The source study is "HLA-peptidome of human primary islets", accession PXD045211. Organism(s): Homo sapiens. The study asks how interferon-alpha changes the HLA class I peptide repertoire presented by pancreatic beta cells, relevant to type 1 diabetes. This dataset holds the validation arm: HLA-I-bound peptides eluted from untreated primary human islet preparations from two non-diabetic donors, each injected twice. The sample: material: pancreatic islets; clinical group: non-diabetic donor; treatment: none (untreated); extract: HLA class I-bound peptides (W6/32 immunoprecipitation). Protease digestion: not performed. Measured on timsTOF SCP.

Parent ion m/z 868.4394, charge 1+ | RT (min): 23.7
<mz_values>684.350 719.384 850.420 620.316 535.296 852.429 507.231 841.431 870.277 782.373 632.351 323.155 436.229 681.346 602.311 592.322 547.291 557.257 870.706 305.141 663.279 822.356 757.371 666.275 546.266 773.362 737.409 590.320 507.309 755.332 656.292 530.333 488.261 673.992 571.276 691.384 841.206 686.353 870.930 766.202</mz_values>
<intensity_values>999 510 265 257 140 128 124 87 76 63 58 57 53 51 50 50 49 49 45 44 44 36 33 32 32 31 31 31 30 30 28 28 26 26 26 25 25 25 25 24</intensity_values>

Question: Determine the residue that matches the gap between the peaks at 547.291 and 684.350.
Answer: Observed 137.059, residue mass 137.059, matched to histidine (H).

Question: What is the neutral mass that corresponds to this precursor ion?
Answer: Using (m/z − 1.00728) × 1, the mass is 867.432 Da.

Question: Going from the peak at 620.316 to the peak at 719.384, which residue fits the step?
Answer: The residue mass of valine (V) is 99.068, which matches the gap of 99.068.

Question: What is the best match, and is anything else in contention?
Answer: SPHGGALVM - 0.99

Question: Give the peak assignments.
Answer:
b6 507.231
y6 547.291
a7 592.322
b7-H2O 602.311
b7 620.316
y7 684.350
a8 691.384
b8 719.384
prec-H2O 850.420